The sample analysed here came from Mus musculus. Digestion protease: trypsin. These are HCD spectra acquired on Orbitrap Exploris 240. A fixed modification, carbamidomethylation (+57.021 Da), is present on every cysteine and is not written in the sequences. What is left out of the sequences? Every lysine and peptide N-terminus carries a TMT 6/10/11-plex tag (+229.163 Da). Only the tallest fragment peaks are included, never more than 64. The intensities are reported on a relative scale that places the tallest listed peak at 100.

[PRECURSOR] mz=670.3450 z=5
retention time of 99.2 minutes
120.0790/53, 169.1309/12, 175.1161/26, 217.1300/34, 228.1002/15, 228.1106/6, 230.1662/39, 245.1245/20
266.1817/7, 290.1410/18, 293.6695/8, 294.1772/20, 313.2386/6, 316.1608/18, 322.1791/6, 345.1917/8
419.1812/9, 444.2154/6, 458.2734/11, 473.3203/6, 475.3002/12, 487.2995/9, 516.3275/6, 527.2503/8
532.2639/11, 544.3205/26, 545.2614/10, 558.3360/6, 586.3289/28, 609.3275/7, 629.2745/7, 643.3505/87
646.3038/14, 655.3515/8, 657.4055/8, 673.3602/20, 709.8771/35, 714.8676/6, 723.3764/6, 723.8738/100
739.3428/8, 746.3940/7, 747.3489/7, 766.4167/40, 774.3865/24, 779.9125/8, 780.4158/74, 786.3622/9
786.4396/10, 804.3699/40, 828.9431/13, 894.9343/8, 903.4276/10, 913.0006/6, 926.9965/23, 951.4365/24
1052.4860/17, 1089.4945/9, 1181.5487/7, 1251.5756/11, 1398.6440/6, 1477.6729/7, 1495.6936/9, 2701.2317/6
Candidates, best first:
1. DLQGMEGEKLPPVPFAQTFGTNLEDR	99%
Modified residues: only the fixed ones; Monoisotopic mass: 3346.7273 Da; Intensity explained: 80%; Backbone bonds with an ion: 22 of 25; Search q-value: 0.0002; Source protein: Microtubule-associated protein 2 (Map2, P20357); Organism: Mus musculus
Fragment annotation:
ion	m/z
immonium F	120.0790
y1	175.1161
int(PF-CO)	217.1300
cleaved tag	230.1662
int(PF)	245.1245
y2	290.1410
int(PPV)	294.1772
int(PFA)	316.1608
b1	345.1917
y3	419.1812
int(PFAQ)	444.2154
b2	458.2734
int(EK)	487.2995
y4	532.2639
int(GEK)	544.3205
int(PFAQT)	545.2614
a3	558.3360
b3	586.3289
int(PPVPFA)	609.3275
y5-NH3	629.2745
b4	643.3505
y5	646.3038
int(GEKL)	657.4055
int(EGEK)	673.3602
b9-H2O 2+	714.8676
b9 2+	723.8738
y13-H2O 2+	739.3428
a5	746.3940
y6	747.3489
b5	774.3865
b10 2+	780.4158
y7-H2O	786.3622
y7	804.3699
b11 2+	828.9431
y16 2+	894.9343
b6	903.4276
b13 2+	926.9965
y8	951.4365
y9	1052.4860
b8	1089.4945
y11	1251.5756
y12	1398.6440
y13-H2O	1477.6729
y13	1495.6936